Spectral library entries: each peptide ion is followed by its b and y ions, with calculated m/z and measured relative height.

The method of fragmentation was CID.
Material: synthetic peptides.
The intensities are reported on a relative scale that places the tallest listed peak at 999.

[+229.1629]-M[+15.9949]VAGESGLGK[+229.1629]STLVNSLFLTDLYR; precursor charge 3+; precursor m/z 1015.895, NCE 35
451.266  666 <y3>, 821.446  333 <y14^2>, 853.482  333 <b13^2>, 903.016  333 <b14^2>, 927.493  666 <y7>, 960.037  333 <b15^2>, 1028.586  333 <y16^2>, 1157.154  666 <y19^2>, 1241.652  666 <y10>, 1250.186  666 <y21^2>,
1285.705  666 <y22^2>, 1298.209  999 <b21^2>, 1335.239  666 <y23^2>, 1340.721  333 <y11>, 1404.792  333 <b10>

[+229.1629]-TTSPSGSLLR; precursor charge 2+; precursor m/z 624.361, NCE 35
175.119  20 <y1>, 288.203  40 <y2>, 331.218  330 <b1>, 365.216  30 <y7^2>, 401.287  40 <y3>, 408.732  10 <y8^2>, 432.266  300 <b2>, 459.256  10 <y9^2>, 488.319  60 <y4>, 519.298  589 <b3>,
545.341  130 <y5>, 616.350  180 <b4>, 632.373  70 <y6>, 703.382  170 <b5>, 729.425  819 <y7>, 760.404  150 <b6>, 816.457  619 <y8>, 847.436  569 <b7>, 917.505  999 <y9>, 960.520  929 <b8>,
1073.604  979 <b9>

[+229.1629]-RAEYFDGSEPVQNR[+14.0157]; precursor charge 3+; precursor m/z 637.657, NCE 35
293.679  40 <b3^2>, 314.182  50 <y5^2>, 375.211  10 <b4^2>, 431.236  40 <y3>, 448.745  50 <b5^2>, 457.308  50 <b2>, 506.258  999 <b6^2>, 530.305  20 <y4>, 534.769  50 <b7^2>, 578.285  100 <b8^2>,
627.357  270 <y5>, 642.807  20 <b9^2>, 691.333  30 <b10^2>, 740.867  50 <b11^2>, 749.414  20 <b4>, 756.400  30 <y6>, 804.896  40 <b12^2>, 843.432  20 <y7>, 861.918  50 <b13^2>, 896.483  10 <b5>,
900.453  270 <y8>, 1011.510  20 <b6>, 1015.480  20 <y9>, 1155.563  10 <b8>, 1284.606  20 <b9>

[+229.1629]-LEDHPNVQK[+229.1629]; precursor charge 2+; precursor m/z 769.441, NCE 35
343.254  30 <b1>, 376.276  110 <y1>, 472.297  90 <b2>, 504.334  70 <y2>, 581.806  30 <b8^2>, 587.324  999 <b3>, 598.317  30 <y8^2>, 603.403  60 <y3>, 717.446  180 <y4>, 724.383  300 <b4>,
814.498  360 <y5>, 821.435  10 <b5>, 935.478  40 <b6>, 951.557  460 <y6>, 1034.547  40 <b7>, 1066.584  70 <y7>, 1162.605  50 <b8>, 1195.627  30 <y8>

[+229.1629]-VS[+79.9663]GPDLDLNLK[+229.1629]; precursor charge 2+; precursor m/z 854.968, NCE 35
329.239  170 <b1>, 376.276  569 <y1>, 416.260  50 <y5^2>, 472.803  150 <y6^2>, 489.360  180 <y2>, 496.237  170 <b2>, 530.316  40 <y7^2>, 553.258  40 <b3>, 578.842  40 <y8^2>, 603.403  150 <y3>,
650.311  380 <b4>, 690.852  90 <y10^2>, 716.487  999 <y4>, 765.338  539 <b5>, 831.514  390 <y5>, 878.422  130 <b6>, 944.598  819 <y6>, 993.449  549 <b7>, 1059.625  30 <y7>, 1106.533  60 <b8>,
1156.677  170 <y8>, 1213.699  939 <y9>, 1220.576  50 <b9>, 1333.660  150 <b10>, 1380.697  120 <y10>

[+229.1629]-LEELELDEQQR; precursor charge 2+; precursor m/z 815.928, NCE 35
303.178  10 <y2>, 343.254  100 <b1>, 431.236  180 <y3>, 472.297  180 <b2>, 560.279  969 <y4>, 601.339  300 <b3>, 675.306  60 <y5>, 714.424  190 <b4>, 788.390  260 <y6>, 843.466  400 <b5>,
917.432  120 <y7>, 956.550  160 <b6>, 1030.516  230 <y8>, 1071.577  999 <b7>, 1159.559  170 <y9>, 1200.620  190 <b8>, 1288.602  150 <y10>, 1328.678  70 <b9>, 1456.737  70 <b10>

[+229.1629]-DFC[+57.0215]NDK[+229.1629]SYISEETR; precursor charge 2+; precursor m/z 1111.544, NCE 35
345.197  40 <b1>, 405.209  30 <y3>, 492.266  20 <b2>, 534.252  10 <y4>, 621.284  60 <y5>, 652.296  20 <b3>, 663.332  10 <b7^2>, 671.364  190 <y9^2>, 734.368  30 <y6>, 744.863  20 <b8^2>,
766.339  40 <b4>, 785.899  10 <y11^2>, 801.405  40 <b9^2>, 844.921  20 <b10^2>, 865.914  30 <y12^2>, 881.366  569 <b5>, 897.431  40 <y7>, 909.443  30 <b11^2>, 939.449  999 <y13^2>, 973.964  40 <b12^2>,
984.463  90 <y8>, 1024.488  80 <b13^2>, 1238.624  40 <b6>, 1325.656  30 <b7>, 1341.721  519 <y9>, 1456.748  30 <y10>, 1488.719  40 <b8>, 1570.791  20 <y11>, 1601.803  60 <b9>, 1688.835  10 <b10>,
1730.822  20 <y12>, 1817.878  40 <b11>, 1877.890  50 <y13>, 1946.921  70 <b12>

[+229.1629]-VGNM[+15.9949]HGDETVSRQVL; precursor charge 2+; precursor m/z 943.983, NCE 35
764.872  250 <b12^2>, 802.478  500 <y7>, 828.902  500 <b13^2>, 878.436  749 <b14^2>, 931.521  999 <y8>, 956.446  500 <b7>, 1240.628  250 <y11>

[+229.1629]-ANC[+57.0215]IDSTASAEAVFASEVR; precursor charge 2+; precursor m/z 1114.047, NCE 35
403.230  40 <y3>, 415.250  60 <b2>, 490.262  40 <y4>, 504.261  10 <y9^2>, 539.780  10 <y10^2>, 561.299  70 <y5>, 575.281  200 <b3>, 618.815  10 <y12^2>, 669.338  839 <y13^2>, 688.365  90 <b4>,
708.367  170 <y6>, 770.368  20 <y15^2>, 803.392  909 <b5>, 807.436  90 <y7>, 826.910  30 <y16^2>, 878.473  180 <y8>, 890.424  110 <b6>, 963.947  50 <y18^2>, 991.472  80 <b7>, 1007.516  90 <y9>,
1062.509  110 <b8>, 1078.553  220 <y10>, 1149.541  50 <b9>, 1165.585  200 <y11>, 1220.578  30 <b10>, 1236.622  200 <y12>, 1337.670  120 <y13>, 1349.620  110 <b11>, 1420.658  100 <b12>, 1424.702  999 <y14>,
1519.726  120 <b13>, 1539.729  220 <y15>, 1652.813  40 <y16>, 1666.794  40 <b14>, 1737.832  30 <b15>, 1824.864  20 <b16>, 1926.886  100 <y18>, 1953.906  40 <b17>

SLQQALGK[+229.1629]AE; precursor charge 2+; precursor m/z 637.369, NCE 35
329.182  20 <b3>, 457.241  50 <b4>, 473.282  20 <y7^2>, 528.278  999 <b5>, 537.311  150 <y8^2>, 563.843  739 <b9^2>, 576.355  110 <y3>, 593.853  20 <y9^2>, 633.377  40 <y4>, 641.362  10 <b6>,
698.383  60 <b7>, 746.461  240 <y5>, 817.498  100 <y6>, 945.557  70 <y7>, 1055.641  30 <b8>

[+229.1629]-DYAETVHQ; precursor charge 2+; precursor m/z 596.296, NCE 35
284.135  250 <y2>, 345.197  30 <b1>, 383.204  30 <y3>, 484.251  60 <y4>, 508.260  20 <b2>, 523.261  999 <b7^2>, 579.298  100 <b3>, 613.294  10 <y5>, 708.340  140 <b4>, 809.388  190 <b5>,
847.394  20 <y7>, 908.456  859 <b6>, 1045.515  80 <b7>